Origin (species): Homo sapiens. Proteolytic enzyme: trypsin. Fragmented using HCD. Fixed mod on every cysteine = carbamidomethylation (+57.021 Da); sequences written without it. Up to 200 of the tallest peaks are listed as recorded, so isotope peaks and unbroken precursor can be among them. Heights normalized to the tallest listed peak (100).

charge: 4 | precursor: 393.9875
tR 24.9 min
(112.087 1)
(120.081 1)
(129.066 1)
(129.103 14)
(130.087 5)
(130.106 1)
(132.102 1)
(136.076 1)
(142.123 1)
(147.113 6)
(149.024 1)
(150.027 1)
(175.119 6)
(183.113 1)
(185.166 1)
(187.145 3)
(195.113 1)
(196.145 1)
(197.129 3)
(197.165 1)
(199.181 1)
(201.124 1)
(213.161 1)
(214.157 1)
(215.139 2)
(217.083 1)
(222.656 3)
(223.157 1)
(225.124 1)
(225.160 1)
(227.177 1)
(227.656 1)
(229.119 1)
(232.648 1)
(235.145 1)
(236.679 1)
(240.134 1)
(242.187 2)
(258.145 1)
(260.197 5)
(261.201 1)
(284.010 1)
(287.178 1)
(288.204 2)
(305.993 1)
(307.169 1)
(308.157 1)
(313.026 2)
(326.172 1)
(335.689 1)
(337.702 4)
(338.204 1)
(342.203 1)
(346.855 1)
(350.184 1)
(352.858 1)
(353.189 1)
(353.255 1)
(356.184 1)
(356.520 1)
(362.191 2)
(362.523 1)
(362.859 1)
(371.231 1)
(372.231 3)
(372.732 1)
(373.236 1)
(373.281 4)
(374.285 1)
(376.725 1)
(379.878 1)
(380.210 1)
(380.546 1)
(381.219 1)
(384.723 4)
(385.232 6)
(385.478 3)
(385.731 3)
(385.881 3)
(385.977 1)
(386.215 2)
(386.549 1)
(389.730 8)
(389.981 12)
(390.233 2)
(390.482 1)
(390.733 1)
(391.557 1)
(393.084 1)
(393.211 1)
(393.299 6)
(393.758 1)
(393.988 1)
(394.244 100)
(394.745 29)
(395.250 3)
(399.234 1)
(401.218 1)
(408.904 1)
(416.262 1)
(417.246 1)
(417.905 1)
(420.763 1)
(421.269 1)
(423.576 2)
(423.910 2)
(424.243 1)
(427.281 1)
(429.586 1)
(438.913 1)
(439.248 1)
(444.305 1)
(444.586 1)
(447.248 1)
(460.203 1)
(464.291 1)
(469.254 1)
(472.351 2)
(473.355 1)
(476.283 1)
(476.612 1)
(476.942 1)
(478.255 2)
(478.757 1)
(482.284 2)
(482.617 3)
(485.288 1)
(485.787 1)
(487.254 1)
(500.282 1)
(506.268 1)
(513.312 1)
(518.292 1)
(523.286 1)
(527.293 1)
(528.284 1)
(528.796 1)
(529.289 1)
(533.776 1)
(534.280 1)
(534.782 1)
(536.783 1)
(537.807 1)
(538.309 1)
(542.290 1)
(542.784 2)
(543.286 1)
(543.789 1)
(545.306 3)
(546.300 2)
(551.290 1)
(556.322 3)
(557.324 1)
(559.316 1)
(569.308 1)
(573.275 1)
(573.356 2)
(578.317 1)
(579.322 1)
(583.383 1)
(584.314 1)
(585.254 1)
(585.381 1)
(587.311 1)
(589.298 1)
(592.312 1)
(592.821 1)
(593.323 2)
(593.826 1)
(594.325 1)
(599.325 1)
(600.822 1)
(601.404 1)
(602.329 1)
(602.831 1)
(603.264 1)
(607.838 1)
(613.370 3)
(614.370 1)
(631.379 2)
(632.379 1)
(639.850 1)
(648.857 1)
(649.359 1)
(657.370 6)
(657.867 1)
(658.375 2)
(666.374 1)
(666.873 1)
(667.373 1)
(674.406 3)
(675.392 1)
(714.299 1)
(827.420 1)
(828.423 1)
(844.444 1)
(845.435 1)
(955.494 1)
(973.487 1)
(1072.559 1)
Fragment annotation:
- y1-H2O+, 129.10
- y1-NH3+, 130.09
- y1-H2O+ 13C, 130.11
- y1+, 147.11
- y3++, 187.15
- b2-NH3+, 225.16
- y4++, 236.68
- b2+, 242.19
- y2+, 260.20
- y2+ 13C, 261.20
- int. EVL, 342.20
- b3-NH3+, 353.26
- int. LKE, 371.23
- y3+, 373.28
- y3+ 13C, 374.29
- precursor-NH3++++, 389.73
- precursor-NH3++++ 13C, 389.98
- precursor-NH3++++ 13C2, 390.23
- precursor-NH3++++ 13C3, 390.48
- precursor++++, 393.99
- y7-H2O++, 420.76
- y7-H2O++ 13C, 421.27
- y11+++, 444.59
- y4+, 472.35
- y4+ 13C, 473.36
- b12+++, 476.28
- b8-NH3++, 478.26
- b8-NH3++ 13C, 478.76
- y12+++, 482.28
- y12+++ 13C, 482.62
- y8-H2O++, 485.29
- y8-H2O++ 13C, 485.79
- y9-H2O++, 528.80
- y9++, 537.81
- y9++ 13C, 538.31
- b9-H2O++, 542.29
- b9-NH3++, 542.78
- b9-NH3++ 13C, 543.29
- b9-NH3++ 13C2, 543.79
- b9++, 551.29
- y5-H2O+, 583.38
- b10-NH3++, 592.31
- y10-H2O++, 593.32
- y10-H2O++ 13C, 593.83
- y10-H2O++ 13C2, 594.33
- y10++, 602.33
- y10++ 13C, 602.83
- b11-NH3++, 648.86
- b11-NH3++ 13C, 649.36
- b11++, 657.37
- b11++ 13C, 657.87
- y11++, 666.37
- y11++ 13C, 666.87
- y11++ 13C2, 667.37
- b7-NH3+, 827.42
- b7-NH3+ 13C, 828.42
- b7+, 844.44
Top hit: KLKESEEKEVLLK
Probability: 99%
Next best: none found
Molecular formula: C70H125N17O23 | Calculated mass: 1571.9134 Da | Precursor error: +4.7 ppm | Explained intensity: 28% | Protein: Serine/threonine-protein phosphatase 4 regulatory subunit 3A (PPP4R3A, Q6IN85) | Residues: 721-733 | Organism: Homo sapiens | Neutral mass: 1571.921 Da